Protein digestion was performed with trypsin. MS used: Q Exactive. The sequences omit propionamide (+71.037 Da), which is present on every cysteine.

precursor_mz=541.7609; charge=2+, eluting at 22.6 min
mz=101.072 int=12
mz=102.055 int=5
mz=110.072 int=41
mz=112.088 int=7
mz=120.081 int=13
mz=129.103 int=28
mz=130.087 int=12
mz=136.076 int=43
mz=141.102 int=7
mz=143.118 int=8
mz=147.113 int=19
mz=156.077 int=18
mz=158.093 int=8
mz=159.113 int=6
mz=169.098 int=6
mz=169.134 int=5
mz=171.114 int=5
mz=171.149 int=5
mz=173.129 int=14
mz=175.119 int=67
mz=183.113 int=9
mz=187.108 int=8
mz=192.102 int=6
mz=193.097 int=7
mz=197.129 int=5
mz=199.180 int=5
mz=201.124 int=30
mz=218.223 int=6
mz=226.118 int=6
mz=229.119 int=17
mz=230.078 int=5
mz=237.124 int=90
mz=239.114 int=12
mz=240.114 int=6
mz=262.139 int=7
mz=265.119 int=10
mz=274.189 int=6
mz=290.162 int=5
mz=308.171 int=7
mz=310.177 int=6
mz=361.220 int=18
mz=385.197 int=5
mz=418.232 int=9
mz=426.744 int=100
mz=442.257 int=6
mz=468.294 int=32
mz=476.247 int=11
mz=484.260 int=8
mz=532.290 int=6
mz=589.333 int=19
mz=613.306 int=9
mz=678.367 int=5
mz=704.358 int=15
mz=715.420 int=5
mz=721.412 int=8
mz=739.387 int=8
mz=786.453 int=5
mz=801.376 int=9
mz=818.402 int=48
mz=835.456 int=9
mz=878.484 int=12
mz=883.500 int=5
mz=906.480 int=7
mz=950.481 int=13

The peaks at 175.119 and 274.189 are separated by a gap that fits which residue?
The difference is 99.070, which corresponds to valine (V), residue mass 99.068.

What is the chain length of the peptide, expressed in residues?
Residues: 9.

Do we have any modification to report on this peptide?
Modifications to report: none.

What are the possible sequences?
1) TYNDLDSVR, probability 99%

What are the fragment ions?
112.09 [imm(R-NH3)], 136.08 [imm(Y)], 158.09 [y1-NH3], 175.12 [y1], 237.12 [a2], 265.12 [b2], 274.19 [y2], 361.22 [y3], 476.25 [y4], 589.33 [y5], 704.36 [y6], 801.38 [y7-NH3], 818.40 [y7]

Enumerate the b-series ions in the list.
b2.